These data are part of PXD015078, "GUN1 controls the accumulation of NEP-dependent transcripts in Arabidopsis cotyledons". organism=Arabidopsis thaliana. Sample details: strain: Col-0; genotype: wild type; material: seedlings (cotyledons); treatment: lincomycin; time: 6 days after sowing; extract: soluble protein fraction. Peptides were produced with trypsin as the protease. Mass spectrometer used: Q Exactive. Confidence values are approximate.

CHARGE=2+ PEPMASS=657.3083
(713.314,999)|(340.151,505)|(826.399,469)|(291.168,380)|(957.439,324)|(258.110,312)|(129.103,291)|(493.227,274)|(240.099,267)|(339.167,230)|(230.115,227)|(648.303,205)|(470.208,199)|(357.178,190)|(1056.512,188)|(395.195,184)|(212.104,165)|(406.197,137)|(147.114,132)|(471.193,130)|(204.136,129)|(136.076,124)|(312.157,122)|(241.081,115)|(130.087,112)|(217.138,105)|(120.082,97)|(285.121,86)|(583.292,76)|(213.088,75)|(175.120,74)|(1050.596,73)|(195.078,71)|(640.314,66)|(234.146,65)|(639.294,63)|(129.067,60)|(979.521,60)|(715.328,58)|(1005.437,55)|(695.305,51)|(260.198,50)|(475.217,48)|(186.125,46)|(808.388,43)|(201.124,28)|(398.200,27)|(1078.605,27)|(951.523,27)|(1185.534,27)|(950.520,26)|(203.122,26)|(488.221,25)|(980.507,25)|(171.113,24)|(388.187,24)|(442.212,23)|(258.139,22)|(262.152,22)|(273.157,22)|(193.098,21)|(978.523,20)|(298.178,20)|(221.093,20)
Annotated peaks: 147.11 (y1) | 204.14 (y2) | 291.17 (y3) | 406.20 (y4) | 493.23 (y5) | 713.31 (y7) | 826.40 (y8) | 957.44 (y9) | 1056.51 (y10) | 258.11 (b2) | 357.18 (b3) | 488.22 (b4) | 129.10 (y1-H2O) | 130.09 (y1-NH3) | 186.13 (y2-H2O) | 273.16 (y3-H2O) | 388.19 (y4-H2O) | 475.22 (y5-H2O) | 695.31 (y7-H2O) | 808.39 (y8-H2O) | 240.10 (b2-H2O) | 241.08 (b2-NH3) | 339.17 (b3-H2O) | 340.15 (b3-NH3) | 470.21 (b4-H2O) | 471.19 (b4-NH3) | 583.29 (b5-H2O) | 640.31 (b6-H2O) | 1005.44 (b9-H2O) | 230.12 (a2) | 648.30 (prec-H2O++) | 171.11 (internal-IG) | 193.10 (internal-GY-CO) | 221.09 (internal-GY) | 136.08 (imm. Y)
Candidates, best first:
1. QEVMIGYSDSGK, 0.99
Share of listed intensity explained: 79% | Precursor neutral mass: 1312.602 Da